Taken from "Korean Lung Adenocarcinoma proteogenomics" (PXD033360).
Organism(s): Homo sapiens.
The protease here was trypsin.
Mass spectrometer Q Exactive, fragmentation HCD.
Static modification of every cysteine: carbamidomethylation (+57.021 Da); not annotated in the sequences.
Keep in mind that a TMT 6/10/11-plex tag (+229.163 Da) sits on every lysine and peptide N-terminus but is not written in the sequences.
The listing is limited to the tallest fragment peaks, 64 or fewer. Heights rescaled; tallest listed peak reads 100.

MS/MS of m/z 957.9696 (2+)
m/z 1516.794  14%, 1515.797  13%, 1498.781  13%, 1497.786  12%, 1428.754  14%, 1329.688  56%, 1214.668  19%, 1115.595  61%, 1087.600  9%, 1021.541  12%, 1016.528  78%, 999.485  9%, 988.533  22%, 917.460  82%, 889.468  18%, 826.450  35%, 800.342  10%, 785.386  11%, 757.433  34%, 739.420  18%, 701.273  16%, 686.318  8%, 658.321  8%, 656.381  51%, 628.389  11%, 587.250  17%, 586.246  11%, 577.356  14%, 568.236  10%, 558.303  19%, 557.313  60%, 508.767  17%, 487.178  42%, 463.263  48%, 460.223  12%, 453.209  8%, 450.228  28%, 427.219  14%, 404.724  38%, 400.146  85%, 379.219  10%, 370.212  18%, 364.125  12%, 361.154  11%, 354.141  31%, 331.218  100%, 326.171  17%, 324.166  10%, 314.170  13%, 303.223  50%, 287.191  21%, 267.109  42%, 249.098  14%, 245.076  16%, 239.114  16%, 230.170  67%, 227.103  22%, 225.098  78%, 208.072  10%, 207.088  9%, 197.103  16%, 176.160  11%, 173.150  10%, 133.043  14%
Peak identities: imm(C(cam)) 133.04 | int. SH-CO 197.10 | int. SH-H2O 207.09 | int. SH 225.10 | int. PE 227.10 | whole tag 230.17 | int. HE-CO 239.11 | y2-H2O 245.08 | int. HE-H2O 249.10 | int. HE 267.11 | a1 303.22 | int. VVD 314.17 | int. VSH 324.17 | int. PEV 326.17 | b1 331.22 | int. SHE 354.14 | int. VTC 361.15 | y3 400.15 | int. PEVT 427.22 | int. VSHE 453.21 | int. VTCV 460.22 | y4 487.18 | b3 557.31 | y5-H2O 568.24 | y5 586.25 | int. PEVTC 587.25 | a4 628.39 | b4 656.38 | int. PEVTCV 686.32 | y6 701.27 | b5-H2O 739.42 | b5 757.43 | y7 800.34 | a6 889.47 | b6 917.46 | a7 988.53 | b7 1016.53 | a8 1087.60 | b8 1115.60 | b9 1214.67 | b10 1329.69 | b11 1428.75 | b12-H2O 1497.79 | b12-H2O iso1 1498.78 | b12 1515.80 | b12 iso1 1516.79
Rank 1: TPEVTCVVVDVSHED
Probability: 0.99
Modifications: only the fixed ones; Formula: C78[13C]4H132N19[15N]O30S; Precursor mass error: +0.2 ppm; Intensity explained: 80%; Cleavages seen: 11 of 14; Precursor neutral mass: 1913.925 Da; Specificity: one end was not made by the enzyme